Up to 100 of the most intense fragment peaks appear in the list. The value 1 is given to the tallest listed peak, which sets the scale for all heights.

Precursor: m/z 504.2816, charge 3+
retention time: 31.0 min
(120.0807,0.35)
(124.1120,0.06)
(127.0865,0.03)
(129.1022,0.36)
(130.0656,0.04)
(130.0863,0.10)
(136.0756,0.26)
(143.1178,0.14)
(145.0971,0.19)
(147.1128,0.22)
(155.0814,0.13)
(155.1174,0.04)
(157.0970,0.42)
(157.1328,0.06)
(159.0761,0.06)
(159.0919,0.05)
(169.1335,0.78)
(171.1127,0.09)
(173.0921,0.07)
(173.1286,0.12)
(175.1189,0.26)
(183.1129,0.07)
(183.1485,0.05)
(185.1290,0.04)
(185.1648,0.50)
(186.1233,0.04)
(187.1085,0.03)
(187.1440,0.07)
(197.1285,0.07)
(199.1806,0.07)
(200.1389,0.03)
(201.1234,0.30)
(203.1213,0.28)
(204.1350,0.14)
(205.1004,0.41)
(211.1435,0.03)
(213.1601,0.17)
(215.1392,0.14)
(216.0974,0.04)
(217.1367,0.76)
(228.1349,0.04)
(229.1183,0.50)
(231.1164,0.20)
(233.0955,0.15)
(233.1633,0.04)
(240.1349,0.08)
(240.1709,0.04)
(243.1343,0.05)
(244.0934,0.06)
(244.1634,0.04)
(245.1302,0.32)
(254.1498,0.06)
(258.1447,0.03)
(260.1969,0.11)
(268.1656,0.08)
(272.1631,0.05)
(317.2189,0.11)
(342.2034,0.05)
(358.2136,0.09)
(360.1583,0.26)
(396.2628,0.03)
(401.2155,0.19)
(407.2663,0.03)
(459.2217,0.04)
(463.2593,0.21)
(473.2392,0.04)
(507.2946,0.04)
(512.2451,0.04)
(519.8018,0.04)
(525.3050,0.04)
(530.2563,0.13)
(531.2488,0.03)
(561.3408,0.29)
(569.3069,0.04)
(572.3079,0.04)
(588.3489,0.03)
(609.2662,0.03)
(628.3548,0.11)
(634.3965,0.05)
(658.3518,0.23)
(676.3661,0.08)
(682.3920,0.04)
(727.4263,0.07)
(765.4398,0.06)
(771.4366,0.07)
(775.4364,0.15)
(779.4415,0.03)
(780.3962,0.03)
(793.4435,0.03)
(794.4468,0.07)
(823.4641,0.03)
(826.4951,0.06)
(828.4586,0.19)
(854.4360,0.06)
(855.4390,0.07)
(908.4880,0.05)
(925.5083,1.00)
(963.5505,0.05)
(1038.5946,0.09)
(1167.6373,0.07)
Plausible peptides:
  IMVELPGIKEPER | 99%
Formula: C67H115N17O20S
Mass error: +0.3 ppm
Matched intensity: 31%
Interpreted peaks: y1 (175.12), a2 (217.14), b2 (245.13), internal LPG (268.17), internal VEL (342.20), internal MVE (360.16), internal PGIK (396.26), y3 (401.22), y8++ (463.26), b4 (473.24), y4-H2O (512.25), y9++ (519.80), internal PGIKE (525.31), y4 (530.26), y5 (658.35), y6 (771.44), y7 (828.46), y8-NH3 (908.49), y8 (925.51), y9 (1038.59), y10 (1167.64)

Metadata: Proteins were proteolysed with trypsin. How were the spectra acquired? On Q Exactive HF, using HCD.